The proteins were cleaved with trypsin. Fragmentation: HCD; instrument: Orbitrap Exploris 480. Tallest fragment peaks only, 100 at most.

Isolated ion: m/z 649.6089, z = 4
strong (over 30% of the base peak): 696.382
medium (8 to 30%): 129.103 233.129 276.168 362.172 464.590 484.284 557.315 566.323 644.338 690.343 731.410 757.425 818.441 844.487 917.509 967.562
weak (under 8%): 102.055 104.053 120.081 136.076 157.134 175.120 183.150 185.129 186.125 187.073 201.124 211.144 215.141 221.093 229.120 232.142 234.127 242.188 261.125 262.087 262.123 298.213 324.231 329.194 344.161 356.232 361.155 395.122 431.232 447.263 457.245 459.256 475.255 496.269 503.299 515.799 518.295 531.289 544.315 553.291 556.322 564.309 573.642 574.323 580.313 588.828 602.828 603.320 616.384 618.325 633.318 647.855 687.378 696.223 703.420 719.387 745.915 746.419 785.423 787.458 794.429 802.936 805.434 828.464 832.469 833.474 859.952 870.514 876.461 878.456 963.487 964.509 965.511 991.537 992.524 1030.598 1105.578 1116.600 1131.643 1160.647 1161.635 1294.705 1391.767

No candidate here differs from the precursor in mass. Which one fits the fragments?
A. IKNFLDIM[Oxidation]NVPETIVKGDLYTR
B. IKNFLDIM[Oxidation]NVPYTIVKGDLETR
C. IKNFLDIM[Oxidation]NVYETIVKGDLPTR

Option B, IKNFLDIM[Oxidation]NVPYTIVKGDLETR.

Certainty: 0.90
Peaks accounted for: 696.382 y12^2; 690.343 y6; 917.509 y8; 818.441 y7; 731.410 b6; 566.323 y10^2; 362.172 int. PYT; 276.168 y2; 464.590 y12^3; 557.315 y10-H2O^2; 844.487 b7; 233.129 int. PY-CO; 1391.767 y12; 687.378 y12-H2O^2; 1131.643 y10; 647.855 y11^2; 802.936 y14^2; 518.295 y4; 186.125 int. KG; 1030.598 y9; 574.323 int. PYTIV; 261.125 int. PY; 1105.578 b9; 475.255 int. PYTI; 136.076 Imm-Y; 120.081 Imm-F; 616.384 b5; 262.087 int. M[Oxidation]N; 991.537 b8; 102.055 Imm-E; 553.291 b9^2; 344.161 int. PYT-H2O; 876.461 y15^2; 242.188 b2; 746.419 y13^2 M+1; 201.124 int. LD-CO; 361.155 int. M[Oxidation]NV; 503.299 b4; 175.120 y1; 745.915 y13^2; 459.256 y8^2; 515.799 y9^2; 229.120 int. LD; 602.828 b10^2; 496.269 b8^2; 104.053 Imm-M; 356.232 b3; 1294.705 y11; 794.429 y14-NH3^2; 633.318 y5; 215.141 int. TI; 703.420 a6